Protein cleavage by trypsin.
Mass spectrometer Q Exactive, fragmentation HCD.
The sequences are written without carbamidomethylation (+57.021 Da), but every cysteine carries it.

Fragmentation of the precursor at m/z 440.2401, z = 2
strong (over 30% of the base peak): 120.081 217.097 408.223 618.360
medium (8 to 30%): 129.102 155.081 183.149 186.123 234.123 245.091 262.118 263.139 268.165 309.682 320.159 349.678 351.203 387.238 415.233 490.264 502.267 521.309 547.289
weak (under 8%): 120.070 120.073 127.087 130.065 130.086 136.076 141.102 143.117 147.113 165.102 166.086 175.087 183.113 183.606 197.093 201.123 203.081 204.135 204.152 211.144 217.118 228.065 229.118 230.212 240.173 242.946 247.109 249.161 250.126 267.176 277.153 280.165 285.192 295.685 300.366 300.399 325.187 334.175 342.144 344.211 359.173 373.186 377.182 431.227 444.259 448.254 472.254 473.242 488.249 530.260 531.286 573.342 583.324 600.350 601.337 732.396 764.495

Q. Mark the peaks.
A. 120.081 -> imm(F), 129.102 -> y1-H2O+, 130.086 -> y1-NH3+, 147.113 -> y1+, 183.149 -> int(PL-CO), 186.123 -> y2-H2O+, 204.135 -> y2+, 211.144 -> int(PL), 234.123 -> a2+, 245.091 -> b2-NH3+, 262.118 -> b2+, 268.165 -> int(PLG), 309.682 -> y6++, 325.187 -> int(NPL), 334.175 -> y3-NH3+, 342.144 -> b3-NH3+, 351.203 -> y3+, 359.173 -> b3+, 408.223 -> y4+, 415.233 -> int(PLGF), 431.227 -> prec-H2O++, 444.259 -> a4+, 472.254 -> b4+, 521.309 -> y5+, 601.337 -> y6-NH3+, 618.360 -> y6+, 732.396 -> y7+

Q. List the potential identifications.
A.
#1 FNPLGFGK - 99%

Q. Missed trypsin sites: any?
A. Zero missed sites.

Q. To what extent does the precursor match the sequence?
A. m/z (calc) = 440.2398; error = +0.7 ppm.

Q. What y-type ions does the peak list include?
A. y1, y2, y3, y4, y5, y6 and y7.